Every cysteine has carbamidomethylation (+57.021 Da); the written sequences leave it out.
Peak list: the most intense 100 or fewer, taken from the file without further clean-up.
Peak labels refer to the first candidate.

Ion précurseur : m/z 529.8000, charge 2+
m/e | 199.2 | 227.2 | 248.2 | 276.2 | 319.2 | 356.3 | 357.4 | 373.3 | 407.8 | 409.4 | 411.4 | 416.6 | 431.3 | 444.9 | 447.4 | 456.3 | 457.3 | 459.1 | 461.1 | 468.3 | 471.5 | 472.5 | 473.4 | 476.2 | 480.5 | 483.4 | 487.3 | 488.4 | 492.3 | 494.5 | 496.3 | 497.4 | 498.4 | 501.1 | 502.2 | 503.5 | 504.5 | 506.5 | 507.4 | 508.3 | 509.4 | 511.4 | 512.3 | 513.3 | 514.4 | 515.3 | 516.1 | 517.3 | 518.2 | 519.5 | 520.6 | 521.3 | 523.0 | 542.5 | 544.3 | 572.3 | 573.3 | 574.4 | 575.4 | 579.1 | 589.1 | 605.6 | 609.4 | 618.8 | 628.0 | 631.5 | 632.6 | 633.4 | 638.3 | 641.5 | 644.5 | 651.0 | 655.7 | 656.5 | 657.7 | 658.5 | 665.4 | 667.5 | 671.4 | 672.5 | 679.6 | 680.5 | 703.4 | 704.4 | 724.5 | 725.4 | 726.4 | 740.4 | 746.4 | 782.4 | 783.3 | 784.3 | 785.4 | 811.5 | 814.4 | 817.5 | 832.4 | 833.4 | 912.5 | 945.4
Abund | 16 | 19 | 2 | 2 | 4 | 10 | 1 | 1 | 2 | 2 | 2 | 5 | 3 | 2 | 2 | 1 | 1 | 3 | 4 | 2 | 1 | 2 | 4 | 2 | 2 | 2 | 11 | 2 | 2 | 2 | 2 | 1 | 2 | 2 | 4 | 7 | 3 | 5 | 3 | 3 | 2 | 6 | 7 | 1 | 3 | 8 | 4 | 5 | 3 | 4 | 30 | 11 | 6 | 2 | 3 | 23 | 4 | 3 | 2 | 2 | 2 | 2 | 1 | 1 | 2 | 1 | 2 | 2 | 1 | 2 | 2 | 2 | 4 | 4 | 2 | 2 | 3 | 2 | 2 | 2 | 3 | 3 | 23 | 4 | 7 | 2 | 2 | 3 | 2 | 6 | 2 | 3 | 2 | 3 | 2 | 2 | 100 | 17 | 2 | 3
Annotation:
319.2  y3 +ATK
515.3  y5 +PV
572.3  y6 +G
703.4  y7 +M
832.4  y8 +E
945.4  y9 +I
227.2  b2 +II
356.3  b3 +E
487.3  b4 +M
544.3  b5 +G
740.4  b7 +PV
811.5  b8 +A
912.5  b9 +T
498.4  y5-NH3
199.2  a2
520.6  precursor-H2O++
357.4  b3 13C
488.4  b4 13C
573.3  y6 13C
704.4  y7 13C
833.4  y8 13C
Sequences that fit:
1) IIEMGPVATK (very high, 99%)
Molecular formula: C47H83N11O14S
Bonds covered: 8 of 9
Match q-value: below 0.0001
Precursor neutral mass: 1057.585 Da

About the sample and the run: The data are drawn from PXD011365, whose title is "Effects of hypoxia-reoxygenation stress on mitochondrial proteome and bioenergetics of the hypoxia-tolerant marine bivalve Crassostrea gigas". The sample derives from Magallana gigas. Sample details: material: gill mitochondria; extract: phosphoprotein-enriched mitochondrial proteins. For digestion, trypsin was used. Fragment tolerance: 0.5 m/z.